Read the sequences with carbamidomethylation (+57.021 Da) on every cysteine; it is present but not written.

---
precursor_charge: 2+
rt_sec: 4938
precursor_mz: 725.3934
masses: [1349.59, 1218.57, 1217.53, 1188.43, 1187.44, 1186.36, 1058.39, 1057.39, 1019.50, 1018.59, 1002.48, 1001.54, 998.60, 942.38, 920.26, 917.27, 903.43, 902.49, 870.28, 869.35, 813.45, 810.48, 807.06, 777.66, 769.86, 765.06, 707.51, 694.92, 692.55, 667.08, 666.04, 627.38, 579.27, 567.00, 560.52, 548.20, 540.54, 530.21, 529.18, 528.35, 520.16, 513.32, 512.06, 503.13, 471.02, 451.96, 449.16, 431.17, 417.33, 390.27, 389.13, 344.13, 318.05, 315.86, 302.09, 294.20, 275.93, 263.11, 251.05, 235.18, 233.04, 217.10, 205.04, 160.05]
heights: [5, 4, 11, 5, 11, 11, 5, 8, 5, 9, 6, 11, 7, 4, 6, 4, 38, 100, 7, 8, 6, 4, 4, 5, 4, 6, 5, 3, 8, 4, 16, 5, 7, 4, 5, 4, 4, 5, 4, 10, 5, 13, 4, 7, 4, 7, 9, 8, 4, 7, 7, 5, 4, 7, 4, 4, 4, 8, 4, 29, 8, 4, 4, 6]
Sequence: MTSEVPIIFVSAR
Confidence in the match: secure, 99%
PTMs: none; Monoisotopic mass: 1448.7697 Da; Explained intensity: 46%; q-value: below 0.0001
Annotation: y5 = 579.27; y6 = 692.55; y8 = 902.49; y9 = 1001.54; y11 = 1217.53; b2 = 233.04; b4 = 449.16; b5 = 548.20; b9 = 1018.59; b3-H2O = 302.09; b4-H2O = 431.17; b5-H2O = 530.21; b6-H2O = 627.38; a2 = 205.04; a5 = 520.16; y8 iso1 = 903.43; y9 iso1 = 1002.48; b9 iso1 = 1019.50; y11 iso1 = 1218.57

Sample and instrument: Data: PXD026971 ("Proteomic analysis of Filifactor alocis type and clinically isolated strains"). This one is from Filifactor alocis. Sample conditions: material: cells; medium: fastidious anaerobe agar; time: 3 days; extract: tryptic digest (PreOmics iST). The proteins were cleaved with trypsin. The instrument in this experiment was Orbitrap Fusion; ions were fragmented by HCD. MS2 resolution: low (0.5 m/z tolerance).